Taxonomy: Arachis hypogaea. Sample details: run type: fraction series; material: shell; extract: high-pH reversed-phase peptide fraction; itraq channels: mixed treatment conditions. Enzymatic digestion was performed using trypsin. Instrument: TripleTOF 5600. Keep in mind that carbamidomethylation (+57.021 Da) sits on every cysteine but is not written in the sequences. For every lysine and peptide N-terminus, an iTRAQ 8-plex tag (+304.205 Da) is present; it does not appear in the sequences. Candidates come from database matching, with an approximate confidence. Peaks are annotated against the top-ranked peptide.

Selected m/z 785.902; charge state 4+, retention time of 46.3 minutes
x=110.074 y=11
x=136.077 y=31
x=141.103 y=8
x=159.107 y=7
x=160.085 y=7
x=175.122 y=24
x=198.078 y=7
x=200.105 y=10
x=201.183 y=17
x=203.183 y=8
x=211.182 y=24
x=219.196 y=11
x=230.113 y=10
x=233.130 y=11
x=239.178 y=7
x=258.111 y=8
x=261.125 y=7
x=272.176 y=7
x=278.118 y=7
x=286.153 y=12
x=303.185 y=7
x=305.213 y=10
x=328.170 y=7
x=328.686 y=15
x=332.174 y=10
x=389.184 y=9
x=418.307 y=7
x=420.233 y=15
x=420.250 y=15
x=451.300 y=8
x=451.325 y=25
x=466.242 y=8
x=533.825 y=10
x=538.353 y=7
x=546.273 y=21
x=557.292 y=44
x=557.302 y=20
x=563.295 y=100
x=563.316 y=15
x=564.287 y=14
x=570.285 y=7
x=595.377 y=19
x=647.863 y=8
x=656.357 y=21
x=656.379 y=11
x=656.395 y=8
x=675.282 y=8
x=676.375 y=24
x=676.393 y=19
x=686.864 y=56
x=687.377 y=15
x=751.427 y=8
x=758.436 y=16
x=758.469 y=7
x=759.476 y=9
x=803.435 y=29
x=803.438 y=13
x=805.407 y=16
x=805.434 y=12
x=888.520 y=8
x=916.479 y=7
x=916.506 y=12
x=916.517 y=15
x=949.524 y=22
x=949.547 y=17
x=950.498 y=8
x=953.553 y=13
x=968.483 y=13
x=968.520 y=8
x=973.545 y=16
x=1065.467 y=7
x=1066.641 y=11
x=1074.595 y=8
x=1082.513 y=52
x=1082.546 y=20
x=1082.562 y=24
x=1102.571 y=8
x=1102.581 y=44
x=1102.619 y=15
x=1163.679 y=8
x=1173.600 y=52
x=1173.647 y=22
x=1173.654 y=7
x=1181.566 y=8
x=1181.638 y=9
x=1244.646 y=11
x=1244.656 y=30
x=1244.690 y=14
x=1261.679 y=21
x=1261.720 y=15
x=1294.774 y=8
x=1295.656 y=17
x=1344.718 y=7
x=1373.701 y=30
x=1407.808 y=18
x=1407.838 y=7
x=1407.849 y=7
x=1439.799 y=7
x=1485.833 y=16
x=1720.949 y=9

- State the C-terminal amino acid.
  R, that is, arginine.

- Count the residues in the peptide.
  It has 24 residues.

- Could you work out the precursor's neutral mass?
  Computed: 3139.579 Da. Method: (m/z − 1.00728) × 4.

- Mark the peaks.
  175.122: y1 +R, 466.242: y3 +YQ, 563.295: y4 +P, 676.375: y5 +I, 805.407: y6 +E, 968.483: y7 +Y, 1082.513: y8 +N, 1295.656: y10 +NV, 420.233: b1 +D, 557.302: b2 +H, 656.357: b3 +V, 328.686: b3++, 803.435: b4 +F, 916.517: b5 +L, 973.545: b6 +G, 1102.581: b7 +E, 1173.600: b8 +A, 1244.656: b9 +A, 686.864: b10++ +Q, 286.153: y2-NH3, 546.273: y4-NH3, 888.520: a5, 230.113: TQ internal, 233.130: PY-CO internal, 261.125: PY internal, 389.184: PYQ internal, 136.077: imm(Y), 305.213: cleaved tag

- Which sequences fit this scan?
  DHVFLGEAAQIMTQNVNYEIPYQR
ID confidence: firm, 99%
Another precursor seems to contribute: AGLAAAHGLPMIPSFVEDLPTGNEK/4 at m/z 786.68, with 751.427: y4, 949.524: y6, 1163.679: b10, 1407.808: b12